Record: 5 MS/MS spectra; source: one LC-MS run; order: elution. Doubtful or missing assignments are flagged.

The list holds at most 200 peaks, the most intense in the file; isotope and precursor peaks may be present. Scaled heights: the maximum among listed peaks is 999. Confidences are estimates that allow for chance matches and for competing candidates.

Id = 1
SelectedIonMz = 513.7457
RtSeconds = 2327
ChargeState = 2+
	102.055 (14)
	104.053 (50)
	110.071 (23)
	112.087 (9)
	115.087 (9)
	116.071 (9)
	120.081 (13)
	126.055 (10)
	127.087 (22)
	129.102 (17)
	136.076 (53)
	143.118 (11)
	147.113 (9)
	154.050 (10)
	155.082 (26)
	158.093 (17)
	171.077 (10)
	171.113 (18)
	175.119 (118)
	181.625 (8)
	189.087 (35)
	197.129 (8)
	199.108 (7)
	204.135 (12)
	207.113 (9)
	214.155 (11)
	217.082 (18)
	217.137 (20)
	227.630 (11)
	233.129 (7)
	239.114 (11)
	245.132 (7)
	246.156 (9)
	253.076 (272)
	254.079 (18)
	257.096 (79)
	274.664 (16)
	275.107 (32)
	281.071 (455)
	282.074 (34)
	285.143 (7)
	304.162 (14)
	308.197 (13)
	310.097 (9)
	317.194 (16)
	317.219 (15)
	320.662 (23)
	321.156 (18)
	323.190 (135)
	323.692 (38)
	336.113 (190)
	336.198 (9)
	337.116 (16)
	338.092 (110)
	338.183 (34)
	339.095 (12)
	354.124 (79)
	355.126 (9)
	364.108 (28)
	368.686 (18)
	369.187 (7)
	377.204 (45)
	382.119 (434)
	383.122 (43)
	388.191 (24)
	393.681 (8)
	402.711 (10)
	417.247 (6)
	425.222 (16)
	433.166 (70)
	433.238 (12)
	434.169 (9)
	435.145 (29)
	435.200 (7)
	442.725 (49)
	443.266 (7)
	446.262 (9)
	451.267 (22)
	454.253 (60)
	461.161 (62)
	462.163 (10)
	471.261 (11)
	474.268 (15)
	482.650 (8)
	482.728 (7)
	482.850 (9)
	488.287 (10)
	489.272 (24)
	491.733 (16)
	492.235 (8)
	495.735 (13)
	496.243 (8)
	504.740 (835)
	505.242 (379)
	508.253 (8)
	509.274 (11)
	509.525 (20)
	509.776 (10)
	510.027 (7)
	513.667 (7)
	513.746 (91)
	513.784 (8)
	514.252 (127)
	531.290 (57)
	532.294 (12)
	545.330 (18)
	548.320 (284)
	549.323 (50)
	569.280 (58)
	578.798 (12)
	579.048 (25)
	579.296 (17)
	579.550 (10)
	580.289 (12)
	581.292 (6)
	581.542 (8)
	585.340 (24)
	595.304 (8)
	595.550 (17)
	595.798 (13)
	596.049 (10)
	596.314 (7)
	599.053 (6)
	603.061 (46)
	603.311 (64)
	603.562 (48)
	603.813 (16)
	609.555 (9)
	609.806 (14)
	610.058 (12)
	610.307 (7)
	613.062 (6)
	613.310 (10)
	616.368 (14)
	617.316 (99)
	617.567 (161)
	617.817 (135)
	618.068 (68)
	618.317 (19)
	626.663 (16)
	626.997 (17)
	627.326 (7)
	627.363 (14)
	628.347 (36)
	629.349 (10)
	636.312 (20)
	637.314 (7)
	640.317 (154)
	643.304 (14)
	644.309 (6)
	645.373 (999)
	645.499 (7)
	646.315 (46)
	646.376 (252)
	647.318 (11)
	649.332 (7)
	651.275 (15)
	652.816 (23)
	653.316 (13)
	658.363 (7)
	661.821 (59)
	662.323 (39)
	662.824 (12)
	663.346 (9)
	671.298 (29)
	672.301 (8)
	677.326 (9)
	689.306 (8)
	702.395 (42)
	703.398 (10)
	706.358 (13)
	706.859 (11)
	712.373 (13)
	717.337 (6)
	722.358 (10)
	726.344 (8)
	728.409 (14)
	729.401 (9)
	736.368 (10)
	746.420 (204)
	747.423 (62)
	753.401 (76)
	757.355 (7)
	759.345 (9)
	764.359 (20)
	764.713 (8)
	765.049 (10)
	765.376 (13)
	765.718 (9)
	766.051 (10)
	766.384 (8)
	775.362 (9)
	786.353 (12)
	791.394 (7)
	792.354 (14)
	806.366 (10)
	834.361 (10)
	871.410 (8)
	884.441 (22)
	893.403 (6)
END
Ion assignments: -
Putative peptide: no peptide assigned
Observed mass: 1025.477 Da
Several fragments fit a peptide of similar m/z: SEYRDLEDGGLER/3 at m/z 513.58, with 175.119 y1, 217.082 b2, 304.162 y2, 417.247 y3, 474.268 y4, 531.290 y5, 646.315 y6, 651.275 b5, 764.359 b6, 775.362 y7, 893.403 b7

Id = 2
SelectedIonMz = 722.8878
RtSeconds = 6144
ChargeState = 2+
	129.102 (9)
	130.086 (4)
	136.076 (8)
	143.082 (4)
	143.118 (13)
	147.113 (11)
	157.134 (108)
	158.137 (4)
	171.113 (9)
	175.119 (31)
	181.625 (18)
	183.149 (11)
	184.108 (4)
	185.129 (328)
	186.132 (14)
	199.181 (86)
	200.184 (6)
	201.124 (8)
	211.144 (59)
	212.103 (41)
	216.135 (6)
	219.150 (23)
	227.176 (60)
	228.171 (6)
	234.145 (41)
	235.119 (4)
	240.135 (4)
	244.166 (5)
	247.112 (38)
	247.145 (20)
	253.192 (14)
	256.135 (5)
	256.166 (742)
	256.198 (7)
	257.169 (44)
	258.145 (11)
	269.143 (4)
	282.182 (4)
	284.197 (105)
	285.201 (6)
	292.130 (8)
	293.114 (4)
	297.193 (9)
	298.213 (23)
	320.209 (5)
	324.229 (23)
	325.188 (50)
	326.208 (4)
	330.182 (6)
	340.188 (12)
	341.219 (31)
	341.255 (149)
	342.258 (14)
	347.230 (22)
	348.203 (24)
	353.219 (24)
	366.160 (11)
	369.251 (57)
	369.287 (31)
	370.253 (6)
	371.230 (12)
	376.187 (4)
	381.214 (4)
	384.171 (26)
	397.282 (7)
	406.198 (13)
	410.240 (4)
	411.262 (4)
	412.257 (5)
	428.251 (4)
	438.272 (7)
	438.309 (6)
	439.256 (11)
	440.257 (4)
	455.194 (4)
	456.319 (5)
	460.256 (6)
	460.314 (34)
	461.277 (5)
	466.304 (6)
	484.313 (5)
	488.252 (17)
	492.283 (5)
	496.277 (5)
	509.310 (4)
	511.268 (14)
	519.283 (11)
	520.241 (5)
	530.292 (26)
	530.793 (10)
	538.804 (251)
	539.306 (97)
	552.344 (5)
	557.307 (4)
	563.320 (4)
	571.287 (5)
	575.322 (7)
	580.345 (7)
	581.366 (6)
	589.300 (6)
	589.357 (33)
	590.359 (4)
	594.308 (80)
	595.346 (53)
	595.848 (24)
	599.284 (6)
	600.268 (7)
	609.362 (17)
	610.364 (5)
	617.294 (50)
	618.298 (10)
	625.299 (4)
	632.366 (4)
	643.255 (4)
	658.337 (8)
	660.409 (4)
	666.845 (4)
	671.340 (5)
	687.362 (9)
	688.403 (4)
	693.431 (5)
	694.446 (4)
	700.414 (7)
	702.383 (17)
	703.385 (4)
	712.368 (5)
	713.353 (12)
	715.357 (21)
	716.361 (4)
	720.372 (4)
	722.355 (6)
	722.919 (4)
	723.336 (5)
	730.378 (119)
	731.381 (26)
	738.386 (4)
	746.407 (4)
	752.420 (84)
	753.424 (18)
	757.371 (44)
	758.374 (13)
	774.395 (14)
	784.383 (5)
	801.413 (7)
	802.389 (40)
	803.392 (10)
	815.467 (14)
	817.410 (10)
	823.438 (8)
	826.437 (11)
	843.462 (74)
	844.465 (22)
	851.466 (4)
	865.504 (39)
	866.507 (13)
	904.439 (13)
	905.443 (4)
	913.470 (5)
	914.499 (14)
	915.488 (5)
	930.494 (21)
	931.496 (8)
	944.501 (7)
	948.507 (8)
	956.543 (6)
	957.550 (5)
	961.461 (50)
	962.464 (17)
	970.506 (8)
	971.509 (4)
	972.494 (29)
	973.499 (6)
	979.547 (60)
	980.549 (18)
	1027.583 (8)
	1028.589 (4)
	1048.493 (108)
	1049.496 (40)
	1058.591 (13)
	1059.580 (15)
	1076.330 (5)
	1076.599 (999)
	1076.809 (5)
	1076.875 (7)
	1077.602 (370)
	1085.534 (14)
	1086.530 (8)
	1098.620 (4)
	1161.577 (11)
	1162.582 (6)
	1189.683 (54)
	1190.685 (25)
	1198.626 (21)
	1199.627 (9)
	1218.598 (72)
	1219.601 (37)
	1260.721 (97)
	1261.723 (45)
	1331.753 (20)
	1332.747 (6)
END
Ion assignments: -
Putative peptide: unassigned
Observed mass: 1443.761 Da
Several fragments fit a peptide of similar m/z: LAALPNIYELISK/2 at m/z 722.93, with 147.113 y1, 185.129 b2, 234.145 y2, 256.166 b3, 347.230 y3, 369.251 b4, 460.314 y4, 466.304 b5, 580.345 b6, 589.357 y5, 693.431 b7, 752.420 y6, 865.504 y7, 979.547 y8, 1076.599 y9, 1098.620 b10, 1189.683 y10, 1260.721 y11, 1331.753 y12

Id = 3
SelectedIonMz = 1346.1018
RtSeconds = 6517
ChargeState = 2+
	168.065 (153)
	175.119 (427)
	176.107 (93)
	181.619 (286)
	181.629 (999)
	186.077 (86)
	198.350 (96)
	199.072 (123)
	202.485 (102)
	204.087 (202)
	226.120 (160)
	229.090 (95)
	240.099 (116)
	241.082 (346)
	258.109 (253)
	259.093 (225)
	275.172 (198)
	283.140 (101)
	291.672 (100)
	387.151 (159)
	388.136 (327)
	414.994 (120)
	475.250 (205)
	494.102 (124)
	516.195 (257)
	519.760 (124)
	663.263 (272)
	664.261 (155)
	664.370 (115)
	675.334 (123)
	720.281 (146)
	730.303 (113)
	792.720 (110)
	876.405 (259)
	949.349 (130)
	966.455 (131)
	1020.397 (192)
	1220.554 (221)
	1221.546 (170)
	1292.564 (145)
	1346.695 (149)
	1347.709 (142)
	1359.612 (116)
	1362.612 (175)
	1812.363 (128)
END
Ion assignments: -
Putative peptide: no confident match
Observed mass: 2690.189 Da

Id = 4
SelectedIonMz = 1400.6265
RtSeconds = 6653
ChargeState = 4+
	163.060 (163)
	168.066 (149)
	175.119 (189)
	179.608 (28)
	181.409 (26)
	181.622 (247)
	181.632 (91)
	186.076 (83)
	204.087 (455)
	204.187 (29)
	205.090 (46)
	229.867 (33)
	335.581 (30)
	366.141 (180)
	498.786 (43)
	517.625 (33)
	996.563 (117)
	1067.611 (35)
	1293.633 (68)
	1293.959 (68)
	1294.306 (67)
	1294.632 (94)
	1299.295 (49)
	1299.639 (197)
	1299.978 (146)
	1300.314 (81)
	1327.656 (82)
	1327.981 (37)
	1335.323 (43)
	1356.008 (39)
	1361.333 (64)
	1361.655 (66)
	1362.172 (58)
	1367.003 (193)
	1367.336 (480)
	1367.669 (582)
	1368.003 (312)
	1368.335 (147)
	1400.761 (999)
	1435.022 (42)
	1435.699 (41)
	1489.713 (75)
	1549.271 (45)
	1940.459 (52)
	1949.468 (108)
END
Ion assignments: -
Putative peptide: no reliable match
Observed mass: 5598.477 Da

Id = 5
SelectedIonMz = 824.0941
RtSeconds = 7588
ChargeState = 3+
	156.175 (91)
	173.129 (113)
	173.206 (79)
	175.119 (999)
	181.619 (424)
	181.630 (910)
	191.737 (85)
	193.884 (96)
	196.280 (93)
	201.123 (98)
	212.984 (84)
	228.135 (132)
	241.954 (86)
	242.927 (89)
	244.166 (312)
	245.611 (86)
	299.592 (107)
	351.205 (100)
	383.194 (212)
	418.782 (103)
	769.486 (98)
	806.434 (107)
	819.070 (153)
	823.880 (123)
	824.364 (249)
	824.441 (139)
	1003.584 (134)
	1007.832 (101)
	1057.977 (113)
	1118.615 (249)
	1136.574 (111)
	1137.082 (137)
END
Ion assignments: -
Putative peptide: not identified
Observed mass: 2469.260 Da

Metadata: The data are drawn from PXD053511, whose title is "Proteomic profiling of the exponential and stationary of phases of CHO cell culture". The sample material stems from Cricetulus griseus. Experimental condition: strain: CHO-K1GS (non-antibody producing); material: cell pellet; medium: CD FortiCHO with 4 mM L-glutamine; treatment: cycloheximide before harvest; dose: 100 µg/ml for 5 min; time: 96 h (exponential phase). The proteins had been digested by trypsin. Precursors were fragmented using HCD; instrument: Orbitrap Eclipse.